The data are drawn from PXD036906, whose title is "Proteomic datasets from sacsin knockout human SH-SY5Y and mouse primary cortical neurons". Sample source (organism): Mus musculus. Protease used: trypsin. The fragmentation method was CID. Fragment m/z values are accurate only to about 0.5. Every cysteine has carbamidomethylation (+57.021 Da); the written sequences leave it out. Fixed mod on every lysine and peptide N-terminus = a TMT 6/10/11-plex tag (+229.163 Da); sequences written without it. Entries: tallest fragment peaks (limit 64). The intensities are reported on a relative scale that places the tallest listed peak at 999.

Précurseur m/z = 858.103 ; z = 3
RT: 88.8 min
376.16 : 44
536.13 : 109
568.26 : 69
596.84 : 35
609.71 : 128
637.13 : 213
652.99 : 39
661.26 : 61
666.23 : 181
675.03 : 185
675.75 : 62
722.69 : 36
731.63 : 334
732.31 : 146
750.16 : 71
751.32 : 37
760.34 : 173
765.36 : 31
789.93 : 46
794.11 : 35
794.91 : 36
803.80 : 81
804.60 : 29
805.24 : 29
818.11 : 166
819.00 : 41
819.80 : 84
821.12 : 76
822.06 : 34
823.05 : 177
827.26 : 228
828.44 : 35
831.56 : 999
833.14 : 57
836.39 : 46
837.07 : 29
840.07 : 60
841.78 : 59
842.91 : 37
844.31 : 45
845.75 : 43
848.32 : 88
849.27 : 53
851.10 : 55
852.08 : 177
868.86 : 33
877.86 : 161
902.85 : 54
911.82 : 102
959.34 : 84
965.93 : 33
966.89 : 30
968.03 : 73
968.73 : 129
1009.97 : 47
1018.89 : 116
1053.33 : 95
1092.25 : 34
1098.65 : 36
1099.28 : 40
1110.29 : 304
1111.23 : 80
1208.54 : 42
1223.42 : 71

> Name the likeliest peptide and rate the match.
YQCHPGYTLLGSDTLTCK
Confidence: 99%

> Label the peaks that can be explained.
y1: 376.16
y2: 536.13
y3: 637.13
b9-H2O(2+): 666.23
b9(2+): 675.03
b10(2+): 731.63
y4: 750.16
y4 M+1: 751.32
b11(2+): 760.34
b12(2+): 803.80
b4: 818.11
b4 M+1: 819.00
y14(2+): 877.86
b14(2+): 911.82
b15-H2O(2+): 959.34
b15(2+): 968.73
b16(2+): 1018.89
y7: 1053.33
y8: 1110.29
y8 M+1: 1111.23
y9: 1223.42

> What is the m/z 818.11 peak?
m/z 818.11 represents b4, namely the first 4 residues (YQCH), charge 1+.

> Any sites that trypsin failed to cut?
Zero.